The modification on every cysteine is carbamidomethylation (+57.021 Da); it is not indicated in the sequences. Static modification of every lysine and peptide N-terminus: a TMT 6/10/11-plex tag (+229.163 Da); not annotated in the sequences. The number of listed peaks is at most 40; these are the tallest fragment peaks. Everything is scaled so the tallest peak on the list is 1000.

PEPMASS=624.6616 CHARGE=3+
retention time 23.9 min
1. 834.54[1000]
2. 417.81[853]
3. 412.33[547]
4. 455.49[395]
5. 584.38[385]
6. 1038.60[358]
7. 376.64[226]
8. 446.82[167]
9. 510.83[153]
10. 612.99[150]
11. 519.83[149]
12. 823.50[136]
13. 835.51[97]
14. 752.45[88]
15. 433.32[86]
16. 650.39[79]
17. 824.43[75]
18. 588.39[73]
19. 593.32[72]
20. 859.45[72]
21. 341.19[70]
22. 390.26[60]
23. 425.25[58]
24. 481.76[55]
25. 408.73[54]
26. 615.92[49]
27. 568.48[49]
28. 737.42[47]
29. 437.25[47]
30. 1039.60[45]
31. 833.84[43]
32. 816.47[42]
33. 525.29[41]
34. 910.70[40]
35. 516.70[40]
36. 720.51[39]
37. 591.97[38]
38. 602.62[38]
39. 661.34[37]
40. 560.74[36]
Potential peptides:
1. DAPAPAASQPSGCGK [confident, 99%]
PTMs: only the fixed ones | Precursor mass error: +0.9 ppm | Explained intensity: 81% | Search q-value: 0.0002 | Source protein: Selenocysteine lyase (SCLY, Q96I15) | Species: Homo sapiens
Peak labels:
y6+: 834.54
y6++: 417.81
b7++: 412.33
b8++: 455.49
b4+: 584.38
b9+: 1038.60
b8-H2O++: 446.82
b9-H2O++: 510.83
b9++: 519.83
b7+: 823.50
y6+ M+1: 835.51
b6+: 752.45
y2+: 433.32
y4+: 650.39
b7+ M+1: 824.43
y3+: 593.32
y7++: 481.76
b10++: 568.48
y5+: 737.42
b9+ M+1: 1039.60
y6-H2O+: 816.47
y8++: 525.29
y9++: 560.74

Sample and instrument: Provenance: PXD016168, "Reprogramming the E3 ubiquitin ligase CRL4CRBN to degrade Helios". The sample under study is from Homo sapiens. The sample: run type: fraction series; strain: Jurkat; material: cells; health: T-cell acute lymphoblastic leukemia cell line; time: 4 hours; tmt channels: vehicle (DMSO) x3, ALV1 1 µM, ALV2 1 µM; fraction: 15. The peptides come from proteins digested with trypsin. The instrument in this experiment was Orbitrap Fusion Lumos; ions were fragmented by CID. Expect fragment mass errors of up to 0.5 m/z.